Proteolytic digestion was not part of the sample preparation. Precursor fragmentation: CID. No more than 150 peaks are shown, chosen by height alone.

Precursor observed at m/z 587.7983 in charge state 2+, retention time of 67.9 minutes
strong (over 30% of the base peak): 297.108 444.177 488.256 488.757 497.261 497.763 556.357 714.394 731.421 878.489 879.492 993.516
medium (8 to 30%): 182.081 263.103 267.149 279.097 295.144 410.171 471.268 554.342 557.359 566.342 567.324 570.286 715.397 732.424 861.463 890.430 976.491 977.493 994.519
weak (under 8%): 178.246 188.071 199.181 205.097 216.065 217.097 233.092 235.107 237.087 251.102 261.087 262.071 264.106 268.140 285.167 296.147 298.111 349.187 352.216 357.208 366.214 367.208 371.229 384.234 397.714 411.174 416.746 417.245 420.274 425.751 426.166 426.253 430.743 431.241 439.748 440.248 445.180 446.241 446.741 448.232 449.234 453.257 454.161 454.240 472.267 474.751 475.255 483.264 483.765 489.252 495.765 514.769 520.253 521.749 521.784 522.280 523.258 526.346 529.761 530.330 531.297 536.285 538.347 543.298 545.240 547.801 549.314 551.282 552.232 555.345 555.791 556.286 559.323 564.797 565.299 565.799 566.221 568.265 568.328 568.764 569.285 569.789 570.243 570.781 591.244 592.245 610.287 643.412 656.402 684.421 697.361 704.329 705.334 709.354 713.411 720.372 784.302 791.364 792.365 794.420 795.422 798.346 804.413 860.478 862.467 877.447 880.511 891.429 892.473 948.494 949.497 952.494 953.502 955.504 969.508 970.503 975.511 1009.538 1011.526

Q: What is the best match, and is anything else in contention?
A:
1. QRVSIFFDY | confident

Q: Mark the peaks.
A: 182.081 is y1, 297.108 is y2, 444.177 is y3, 591.244 is y4, 704.329 is y5, 791.364 is y6, 890.430 is y7, 285.167 is b2, 384.234 is b3, 471.268 is b4, 731.421 is b6, 366.214 is b6^2, 878.489 is b7, 439.748 is b7^2, 993.516 is b8, 497.261 is b8^2, 279.097 is y2-H2O, 426.166 is y3-H2O, 514.769 is y8-H2O^2, 268.140 is b2-NH3, 367.208 is b3-NH3, 453.257 is b4-H2O, 454.240 is b4-NH3, 566.342 is b5-H2O, 567.324 is b5-NH3, 713.411 is b6-H2O, 714.394 is b6-NH3, 357.208 is b6-H2O^2, 860.478 is b7-H2O, 861.463 is b7-NH3, 430.743 is b7-H2O^2, 975.511 is b8-H2O, 976.491 is b8-NH3, 488.256 is b8-H2O^2, 235.107 is FD-CO internal, 263.103 is FD internal, 267.149 is FF-CO internal, 295.144 is FF internal, 410.171 is FFD internal, 523.258 is IFFD internal, 264.106 is FD internal M+1, 296.147 is FF internal M+1, 298.111 is y2 M+1, 411.174 is FFD internal M+1, 431.241 is b7-H2O^2 M+1, 440.248 is b7^2 M+1, 445.180 is y3 M+1, 472.267 is b4 M+1, 488.757 is b8-H2O^2 M+1, 497.763 is b8^2 M+1, 568.328 is b5-NH3 M+1, 592.245 is y4 M+1, 705.334 is y5 M+1, 715.397 is b6-NH3 M+1, 732.424 is b6 M+1, 792.365 is y6 M+1, 862.467 is b7-NH3 M+1, 879.492 is b7 M+1, 891.429 is y7 M+1, 977.493 is b8-NH3 M+1, 994.519 is b8 M+1

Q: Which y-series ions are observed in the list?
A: y1, y2, y3, y4, y5, y6 and y7.

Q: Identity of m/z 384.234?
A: m/z 384.234 is b3: the first 3 residues (QRV), charge 1+.

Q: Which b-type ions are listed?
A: b2, b3, b4, b6, b7 and b8.